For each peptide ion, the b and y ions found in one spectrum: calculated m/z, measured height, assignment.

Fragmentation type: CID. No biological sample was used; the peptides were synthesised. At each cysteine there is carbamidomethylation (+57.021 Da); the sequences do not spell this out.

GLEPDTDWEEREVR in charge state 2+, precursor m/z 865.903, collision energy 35
274.187 190 y2
403.230 60 y3
502.251 470 y7 2+
559.331 150 y4
559.765 30 y8 2+
610.289 879 y9 2+
688.374 160 y5
716.329 999 y11 2+
728.310 90 b7
729.313 30 b12 2+
778.847 20 b13 2+
780.850 50 y12 2+
817.416 50 y6
837.392 100 y13 2+
914.389 20 b8
1003.496 400 y7
1043.432 30 b9
1172.474 30 b10
1219.570 10 y9
1328.575 20 b11
1431.650 20 y11
1457.618 270 b12
1556.686 90 b13

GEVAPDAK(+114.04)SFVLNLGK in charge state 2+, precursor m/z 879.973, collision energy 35
286.140 40 b3
317.218 40 y3
357.177 60 b4
431.261 80 y4
441.719 20 b8 2+
454.230 10 b5
485.235 10 b9 2+
544.345 140 y5
558.770 20 b10 2+
560.330 20 y9 2+
569.257 30 b6
595.848 50 y10 2+
608.304 50 b11 2+
640.294 70 b7
643.414 80 y6
653.362 20 y11 2+
664.846 10 b12 2+
701.888 999 y12 2+
721.867 20 b13 2+
737.407 400 y13 2+
778.409 40 b14 2+
786.941 130 y14 2+
790.482 90 y7
806.920 90 b15 2+
851.462 160 y15 2+
969.464 40 b9
1116.532 40 b10
1119.652 90 y9
1190.689 80 y10
1215.600 80 b11
1305.716 20 y11
1328.684 70 b12
1402.769 350 y12
1442.727 40 b13
1473.806 30 y13
1555.812 40 b14
1612.833 20 b15

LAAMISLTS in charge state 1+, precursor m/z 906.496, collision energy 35
387.206 80 b4
407.214 23 y4
500.290 195 b5
520.298 57 y5
587.322 333 b6
651.338 69 y6
700.406 850 b7
722.375 103 y7
793.412 57 y8
801.454 999 b8

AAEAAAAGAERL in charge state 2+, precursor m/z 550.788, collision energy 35
272.124 30 b3
288.203 50 y2
343.161 40 b4
414.198 150 b5
415.230 30 y9 2+
417.246 70 y3
479.751 40 y10 2+
485.235 999 b6
488.283 80 y4
545.304 180 y5
556.273 60 b7
613.294 70 b8
616.341 180 y6
684.331 60 b9
687.378 160 y7
758.416 80 y8
813.374 50 b10
829.453 30 y9
969.475 20 b11

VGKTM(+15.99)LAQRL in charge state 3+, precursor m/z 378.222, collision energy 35
132.102 20 y1
157.097 20 b2
300.695 10 y5 2+
323.683 60 b6 2+
359.202 90 b7 2+
416.262 190 y3
424.737 10 y7 2+
487.299 70 y4
488.784 90 y8 2+
501.282 30 b9 2+
517.295 999 y9 2+
533.275 20 b5
600.383 20 y5
646.359 10 b6